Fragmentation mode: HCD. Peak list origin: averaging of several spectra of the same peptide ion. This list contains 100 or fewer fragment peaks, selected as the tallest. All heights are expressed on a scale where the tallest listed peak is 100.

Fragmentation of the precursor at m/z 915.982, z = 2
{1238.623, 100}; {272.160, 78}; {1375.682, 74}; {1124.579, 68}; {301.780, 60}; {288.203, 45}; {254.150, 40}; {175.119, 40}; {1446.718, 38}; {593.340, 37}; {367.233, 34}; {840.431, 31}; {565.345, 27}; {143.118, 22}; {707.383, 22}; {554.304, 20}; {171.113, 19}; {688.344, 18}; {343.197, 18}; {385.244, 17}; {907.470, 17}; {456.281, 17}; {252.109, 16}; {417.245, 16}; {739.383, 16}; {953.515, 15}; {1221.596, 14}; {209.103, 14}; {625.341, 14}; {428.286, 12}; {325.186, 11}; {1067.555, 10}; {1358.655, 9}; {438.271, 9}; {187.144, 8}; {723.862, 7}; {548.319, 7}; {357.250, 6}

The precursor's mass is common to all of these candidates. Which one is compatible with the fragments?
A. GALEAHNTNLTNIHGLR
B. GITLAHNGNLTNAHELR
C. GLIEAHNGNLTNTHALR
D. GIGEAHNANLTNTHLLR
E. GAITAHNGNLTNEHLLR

It is B, GITLAHNGNLTNAHELR.

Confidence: 99%
Ion assignments: y1 = 175.119; y2 = 288.203; y3 = 417.245; y4 = 554.304; y5 = 625.341; y6 = 739.383; y7 = 840.431; y8 = 953.515; y9 = 1067.555; y10 = 1124.579; y11 = 1238.623; y12 = 1375.682; y12^2 = 688.344; y13 = 1446.718; y13^2 = 723.862; b2 = 171.113; b3 = 272.160; b4 = 385.244; b5 = 456.281; b6 = 593.340; b7 = 707.383; y11-NH3 = 1221.596; y12-NH3 = 1358.655; b3-H2O = 254.150; b4-H2O = 367.233; b5-H2O = 438.271; a2 = 143.118; a4 = 357.250; a5 = 428.286; a6 = 565.345; p-NH3^2 = 907.470; internal-AH = 209.103; internal-HN = 252.109